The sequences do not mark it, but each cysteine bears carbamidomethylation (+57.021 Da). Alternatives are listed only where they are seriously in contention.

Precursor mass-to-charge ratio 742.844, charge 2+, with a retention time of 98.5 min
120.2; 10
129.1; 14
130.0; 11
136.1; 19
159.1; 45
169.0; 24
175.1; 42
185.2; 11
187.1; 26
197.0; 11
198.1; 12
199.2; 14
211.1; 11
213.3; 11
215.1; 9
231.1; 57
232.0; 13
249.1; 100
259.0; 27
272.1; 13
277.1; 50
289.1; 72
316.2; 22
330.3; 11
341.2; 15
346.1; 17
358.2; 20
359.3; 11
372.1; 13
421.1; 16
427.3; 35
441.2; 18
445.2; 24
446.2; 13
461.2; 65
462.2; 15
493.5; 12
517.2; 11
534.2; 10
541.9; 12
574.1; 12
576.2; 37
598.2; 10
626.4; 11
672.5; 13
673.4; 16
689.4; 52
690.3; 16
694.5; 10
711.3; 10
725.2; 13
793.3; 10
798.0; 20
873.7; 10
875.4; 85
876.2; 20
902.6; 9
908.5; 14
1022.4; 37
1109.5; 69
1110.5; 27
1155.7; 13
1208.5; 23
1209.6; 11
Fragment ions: y1 (175.1), y2 (289.1), y4 (461.2), y5 (576.2), y6 (689.4), y7 (875.4), y8 (1022.4), y9 (1109.5), y10 (1208.5), b2 (277.1), y2-NH3 (272.1), b2-H2O (259.0), b3-H2O (358.2), b4-H2O (445.2), a2 (249.1), Imm-F (120.2), Imm-W (159.1), y4 M+1 (462.2), y6 M+1 (690.3), y7 M+1 (876.2), y9 M+1 (1110.5), y10 M+1 (1209.6)
Top hit: EFVSFWLDGDNR
Posterior probability: 0.99
Mods: none | Monoisotopic mass: 1483.6732 Da | Intensity explained: 58% | Source protein: Ferredoxin reductase (MSMEI_3512, I7FET0) | Position in protein: 356-367 | Species: Mycolicibacterium smegmatis | Observed mass: 1483.673 Da

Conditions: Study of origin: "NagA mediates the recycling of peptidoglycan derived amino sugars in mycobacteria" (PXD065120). Sample organism: Mycolicibacterium smegmatis. Recorded for this sample: material: whole cells; medium: Middlebrook 7H9; time: mid-exponential phase (OD600 0.8); genotype: nagA deletion mutant. Proteins were subjected to digestion with trypsin. The data come from Orbitrap Fusion. Fragment tolerance: 0.5 m/z.